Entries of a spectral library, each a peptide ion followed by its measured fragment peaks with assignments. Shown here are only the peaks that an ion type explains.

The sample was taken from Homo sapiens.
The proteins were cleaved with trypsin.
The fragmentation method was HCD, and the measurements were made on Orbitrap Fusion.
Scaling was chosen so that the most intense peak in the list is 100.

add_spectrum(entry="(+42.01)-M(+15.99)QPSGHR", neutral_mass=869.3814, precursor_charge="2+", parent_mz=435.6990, mz=[158.093, 162.059, 175.119, 190.053, 195.089, 226.118, 254.114, 277.145, 295.150, 312.178, 332.169, 332.665, 352.174, 369.200, 439.205, 456.231, 535.270, 536.259, 553.284, 663.328, 664.317, 681.339], intensity=[8, 18, 60, 94, 7, 7, 8, 7, 8, 10, 18, 23, 7, 12, 8, 36, 7, 11, 100, 9, 33, 21], annotation=["y1-NH3", "a1", "y1", "b1", "int GH", "int QP", "b2-CH4SO", "y5++", "y2-NH3", "y2", "y6-H2O++", "y6-NH3++", "y3-NH3", "y3", "y4-NH3", "y4", "y5-H2O", "y5-NH3", "y5", "y6-H2O", "y6-NH3", "y6"])
P(correct): 99%